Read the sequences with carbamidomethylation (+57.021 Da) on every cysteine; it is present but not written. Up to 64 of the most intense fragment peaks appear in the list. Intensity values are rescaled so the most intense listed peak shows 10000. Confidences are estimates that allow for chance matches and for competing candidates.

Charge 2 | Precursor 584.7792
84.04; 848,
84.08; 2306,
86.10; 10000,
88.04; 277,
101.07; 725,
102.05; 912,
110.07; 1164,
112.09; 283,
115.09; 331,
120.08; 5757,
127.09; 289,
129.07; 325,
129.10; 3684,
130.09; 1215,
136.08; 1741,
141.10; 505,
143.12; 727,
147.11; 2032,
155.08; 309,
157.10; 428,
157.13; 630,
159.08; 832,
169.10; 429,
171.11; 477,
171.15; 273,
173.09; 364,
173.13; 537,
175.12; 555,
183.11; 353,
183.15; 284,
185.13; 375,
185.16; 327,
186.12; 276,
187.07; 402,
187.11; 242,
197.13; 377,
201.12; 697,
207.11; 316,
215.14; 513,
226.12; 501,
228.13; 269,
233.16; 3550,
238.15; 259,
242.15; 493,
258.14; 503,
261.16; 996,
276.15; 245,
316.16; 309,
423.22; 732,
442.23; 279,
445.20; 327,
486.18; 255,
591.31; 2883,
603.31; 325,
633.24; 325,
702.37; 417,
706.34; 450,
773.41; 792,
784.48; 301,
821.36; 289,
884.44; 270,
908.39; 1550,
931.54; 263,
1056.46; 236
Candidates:
1) LFSDDPAFQ[+0.9840]K 0.99
Modifications: deamidation on Q9
Monoisotopic mass: 1167.5448 Da
Precursor mass error: -0.8 ppm
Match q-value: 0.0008
Assignments:
m/z 84.08: Imm-K-NH3
m/z 86.10: Imm-L/I
m/z 88.04: Imm-D
m/z 120.08: Imm-F
m/z 129.10: y1-H2O
m/z 130.09: y1-NH3
m/z 141.10: PA-CO internal
m/z 147.11: y1
m/z 169.10: PA internal
m/z 233.16: a2
m/z 258.14: y2-H2O
m/z 261.16: b2
m/z 276.15: y2
m/z 316.16: PAF internal
m/z 423.22: y3
m/z 445.20: b4-H2O
m/z 591.31: y5
m/z 706.34: y6
m/z 821.36: y7
m/z 908.39: y8

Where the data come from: Protease: trypsin. MS/MS on Q Exactive Plus, fragmentation by HCD.